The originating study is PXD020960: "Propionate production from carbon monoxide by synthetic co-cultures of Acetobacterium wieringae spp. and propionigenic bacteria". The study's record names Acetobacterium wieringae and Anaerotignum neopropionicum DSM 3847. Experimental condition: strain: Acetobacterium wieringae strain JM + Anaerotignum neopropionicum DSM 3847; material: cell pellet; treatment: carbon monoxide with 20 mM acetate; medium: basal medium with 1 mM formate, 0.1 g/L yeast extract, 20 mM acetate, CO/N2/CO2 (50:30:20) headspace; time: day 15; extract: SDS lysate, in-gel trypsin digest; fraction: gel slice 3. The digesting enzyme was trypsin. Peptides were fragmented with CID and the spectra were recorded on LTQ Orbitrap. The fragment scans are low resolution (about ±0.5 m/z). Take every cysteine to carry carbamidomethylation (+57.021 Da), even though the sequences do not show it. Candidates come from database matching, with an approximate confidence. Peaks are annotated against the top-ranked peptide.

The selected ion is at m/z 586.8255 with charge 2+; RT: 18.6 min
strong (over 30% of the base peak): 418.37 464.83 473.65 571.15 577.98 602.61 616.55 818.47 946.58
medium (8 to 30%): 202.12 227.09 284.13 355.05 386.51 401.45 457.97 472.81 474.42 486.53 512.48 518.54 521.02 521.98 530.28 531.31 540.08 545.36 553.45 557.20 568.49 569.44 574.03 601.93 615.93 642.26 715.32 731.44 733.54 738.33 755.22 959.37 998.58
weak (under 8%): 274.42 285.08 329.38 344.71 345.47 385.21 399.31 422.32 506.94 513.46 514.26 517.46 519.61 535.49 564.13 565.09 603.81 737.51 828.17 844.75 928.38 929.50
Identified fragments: 227.09 is b2, 355.05 is b3, 418.37 is y3, 473.65 is y8^2, 530.28 is y9^2, 531.31 is y4, 553.45 is b5-H2O, 571.15 is b5, 577.98 is parent-H2O^2, 602.61 is y5, 603.81 is y5 iso1, 642.26 is b6, 731.44 is y6, 737.51 is b7-H2O, 738.33 is b7-NH3, 818.47 is y7, 928.38 is y8-H2O, 946.58 is y8, 998.58 is b9
Candidates, best first:
1) ILQSEAINER, 0.90
Mods: none
Precursor error: +14.3 ppm
Bond coverage: 8 of 9
Precursor neutral mass: 1171.636 Da